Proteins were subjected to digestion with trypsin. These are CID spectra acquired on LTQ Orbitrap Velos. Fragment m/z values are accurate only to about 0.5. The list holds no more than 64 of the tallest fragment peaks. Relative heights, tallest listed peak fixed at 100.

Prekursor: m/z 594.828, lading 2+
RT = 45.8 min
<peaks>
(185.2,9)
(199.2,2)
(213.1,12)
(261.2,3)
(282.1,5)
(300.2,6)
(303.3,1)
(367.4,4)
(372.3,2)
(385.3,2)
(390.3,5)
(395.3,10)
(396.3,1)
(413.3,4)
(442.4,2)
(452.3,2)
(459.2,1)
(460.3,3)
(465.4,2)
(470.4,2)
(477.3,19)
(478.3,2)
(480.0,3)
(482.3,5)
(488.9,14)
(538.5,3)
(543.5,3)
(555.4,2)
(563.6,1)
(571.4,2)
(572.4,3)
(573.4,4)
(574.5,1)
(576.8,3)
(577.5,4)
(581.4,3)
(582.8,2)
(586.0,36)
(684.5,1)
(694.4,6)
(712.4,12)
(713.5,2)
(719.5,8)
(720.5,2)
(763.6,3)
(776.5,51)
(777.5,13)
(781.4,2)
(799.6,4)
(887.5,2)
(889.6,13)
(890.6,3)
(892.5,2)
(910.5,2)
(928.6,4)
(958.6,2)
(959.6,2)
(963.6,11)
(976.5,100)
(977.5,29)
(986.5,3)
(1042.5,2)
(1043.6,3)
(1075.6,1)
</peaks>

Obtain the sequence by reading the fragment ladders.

The 2+ precursor ion, m/z 594.828, has neutral mass 1187.641 Da.

The y ions, taken from the C-terminus, build up from water plus a proton (19.018):
y2 261.2: +242.2 = a gap consistent with E + L/I, or K/Q + N
y3 390.3: +129.1 = E
y4 477.3: +87.0 = S
y6 719.5: +242.2 = a gap consistent with E + L/I, or K/Q + N
y7 776.5: +57.0 = G
y8 889.6: +113.1 = L/I
y9 976.5: +86.9 = S
Step from the last y ion to MH+: 212.1 = a gap consistent with D + P, or L/I + V

Start at 1.007 (a proton) and follow the b series from the N-terminus:
b2 213.1: +212.1 = a gap consistent with D + P, or L/I + V
b3 300.2: +87.1 = S
b4 413.3: +113.1 = L/I
b5 470.4: +57.1 = G
b7 712.4: +242.0 = a gap consistent with E + L/I, or K/Q + N
b8 799.6: +87.2 = S
b9 928.6: +129.0 = E
b10 1042.5: +113.9 = N
Delta mass, final b ion to full peptide (MH+ minus water): 128.1 = K/Q

Result: [gap 212.1]SLG[gap 242.0]SEN(K/Q), incomplete where a mass is shown. L stands for leucine or isoleucine, which have the same mass.

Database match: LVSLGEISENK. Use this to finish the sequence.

212.1 = LV (calculated 212.152)
242.0 = EI (calculated 242.127)
Total: 1187.640 Da calculated, 1187.641 Da from the precursor.

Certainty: confident
Matched peaks:
- 976.5: y9
- 776.5: y7
- 586.0: precursor-H2O++
- 977.5: y9 13C
- 477.3: y4
- 488.9: y9++
- 889.6: y8
- 777.5: y7 13C
- 213.1: b2
- 712.4: b7
- 395.3: b4-H2O
- 185.2: a2
- 719.5: y6
- 694.4: b7-H2O
- 300.2: b3
- 390.3: y3
- 799.6: b8
- 413.3: b4
- 573.4: y5-NH3
- 928.6: b9
- 261.2: y2
- 538.5: y10++
- 890.6: y8 13C
- 572.4: y5-H2O
- 460.3: y4-NH3
- 581.4: b6-H2O
- 713.5: b7 13C
- 385.3: a4
- 470.4: b5
- 910.5: b9-H2O
- 372.3: y3-H2O
- 1042.5: b10
- 720.5: y6 13C
- 478.3: y4 13C
- 958.6: y9-H2O
- 452.3: b5-H2O
- 574.5: y5-NH3 13C
- 396.3: b4-H2O 13C